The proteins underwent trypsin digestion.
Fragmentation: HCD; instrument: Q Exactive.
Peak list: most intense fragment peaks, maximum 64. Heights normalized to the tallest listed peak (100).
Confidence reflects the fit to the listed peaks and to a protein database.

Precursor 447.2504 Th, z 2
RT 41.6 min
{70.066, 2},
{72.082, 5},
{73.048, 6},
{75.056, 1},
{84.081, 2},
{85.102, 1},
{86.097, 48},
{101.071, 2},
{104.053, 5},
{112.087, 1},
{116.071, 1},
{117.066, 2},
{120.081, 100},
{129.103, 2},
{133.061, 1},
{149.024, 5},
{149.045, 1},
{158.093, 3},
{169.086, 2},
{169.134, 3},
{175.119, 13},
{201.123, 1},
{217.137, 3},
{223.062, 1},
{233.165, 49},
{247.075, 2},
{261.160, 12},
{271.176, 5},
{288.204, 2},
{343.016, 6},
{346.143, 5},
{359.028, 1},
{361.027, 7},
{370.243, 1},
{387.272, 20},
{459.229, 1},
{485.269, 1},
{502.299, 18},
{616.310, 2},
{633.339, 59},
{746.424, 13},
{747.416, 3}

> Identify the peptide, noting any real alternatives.
FLMDVLR, probability 0.99

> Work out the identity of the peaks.
F immonium	120.08
y(5)	633.34
a(2)	233.17
L/I immonium	86.10
y(3)	387.27
y(4)	502.30
y(1)	175.12
y(6)	746.42
b(2)	261.16
M immonium	104.05
y(2)-NH3	271.18
V immonium	72.08
internal MDV	346.14
y(1)-NH3	158.09
internal MD	247.08
y(2)	288.20
y(5)-NH3	616.31
internal LMDV	459.23
y(4)-NH3	485.27
y(3)-NH3	370.24
R-NH3 immonium	112.09

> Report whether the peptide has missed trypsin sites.
Zero.

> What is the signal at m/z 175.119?
The ion y(1) accounts for m/z 175.119: the last residue (R), charge 1+.